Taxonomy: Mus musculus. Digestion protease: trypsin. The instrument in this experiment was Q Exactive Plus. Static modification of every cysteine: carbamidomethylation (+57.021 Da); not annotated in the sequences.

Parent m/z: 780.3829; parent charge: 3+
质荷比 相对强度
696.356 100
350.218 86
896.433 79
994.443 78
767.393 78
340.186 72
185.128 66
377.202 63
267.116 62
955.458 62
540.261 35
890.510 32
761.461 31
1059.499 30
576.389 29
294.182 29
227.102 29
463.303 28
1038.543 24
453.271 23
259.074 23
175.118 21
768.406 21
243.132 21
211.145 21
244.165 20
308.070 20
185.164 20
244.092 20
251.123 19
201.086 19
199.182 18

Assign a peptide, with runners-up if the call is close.
VIHIINAEM(+15.99)ENYEAGVYTEK [confident]

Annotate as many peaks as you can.
y3 377.202
y4 540.261
y6 696.356
y7 767.393
y8 896.433
y9 1059.499
b3 350.218
b4 463.303
b5 576.389
b7 761.461
b8 890.510
a2 185.164
internal AE 201.086
internal EN 244.092

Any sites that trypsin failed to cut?
Zero.